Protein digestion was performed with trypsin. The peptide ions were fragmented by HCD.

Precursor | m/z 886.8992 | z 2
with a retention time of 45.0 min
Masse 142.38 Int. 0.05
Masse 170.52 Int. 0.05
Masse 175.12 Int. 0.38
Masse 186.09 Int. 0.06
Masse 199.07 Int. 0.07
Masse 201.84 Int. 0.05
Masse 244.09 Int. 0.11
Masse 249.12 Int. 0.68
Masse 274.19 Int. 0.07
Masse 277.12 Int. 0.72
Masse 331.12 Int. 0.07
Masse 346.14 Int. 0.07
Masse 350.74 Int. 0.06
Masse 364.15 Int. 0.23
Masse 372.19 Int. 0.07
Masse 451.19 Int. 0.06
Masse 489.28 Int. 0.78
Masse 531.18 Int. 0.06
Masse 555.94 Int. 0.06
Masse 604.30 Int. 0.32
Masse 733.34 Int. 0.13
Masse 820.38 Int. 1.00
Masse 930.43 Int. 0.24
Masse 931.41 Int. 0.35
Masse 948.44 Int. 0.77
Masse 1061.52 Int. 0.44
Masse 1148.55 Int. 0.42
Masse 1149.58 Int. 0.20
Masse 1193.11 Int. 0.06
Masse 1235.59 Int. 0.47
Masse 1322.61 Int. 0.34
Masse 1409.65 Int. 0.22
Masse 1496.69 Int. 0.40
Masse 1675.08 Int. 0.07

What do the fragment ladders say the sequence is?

The precursor sits at m/z 886.8992 with charge 2+, so the neutral mass is 1771.784 Da.

y-ion ladder, read starting at the C-terminus, from H2O plus a proton (19.018):
y1 175.12: +156.10 = R
y2 274.19: +99.07 = V
y4 489.28: +215.09 = a gap (could be N + T, or Q + S, in either order)
y5 604.30: +115.02 = D
y6 733.34: +129.04 = E
y7 820.38: +87.04 = S
y8 948.44: +128.06 = Q
y9 1061.52: +113.08 = L/I
y10 1148.55: +87.03 = S
y11 1235.59: +87.04 = S
y12 1322.61: +87.02 = S
y13 1409.65: +87.04 = S
y14 1496.69: +87.04 = S
Final y -> MH+: 276.10 = a gap (could be E + F, in either order)

With a proton (1.007) as the starting point, the b ladder from the N-terminus reads:
b2 277.12: +276.11 = a gap (could be E + F, in either order)
b3 364.15: +87.03 = S
b4 451.19: +87.04 = S

That gives (276.11 Da)SSSSSLQSED(215.09 Da)VR; these steps do not settle the rest. L is written for L/I.

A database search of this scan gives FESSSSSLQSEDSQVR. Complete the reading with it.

FE accounts for the 276.11 gap (calc. 276.111).
SQ accounts for the 215.09 gap (calc. 215.091).
Total: 1771.786 Da calculated, 1771.784 Da from the precursor.

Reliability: very strong
Peak identities: y7 at 820.38; y4 at 489.28; y8 at 948.44; b2 at 277.12; a2 at 249.12; y11 at 1235.59; y9 at 1061.52; y10 at 1148.55; y14 at 1496.69; y1 at 175.12; y8-NH3 at 931.41; y12 at 1322.61; y5 at 604.30; y8-H2O at 930.43; b3 at 364.15; y13 at 1409.65; y6 at 733.34; y2 at 274.19; DSQ internal at 331.12; b3-H2O at 346.14; b4 at 451.19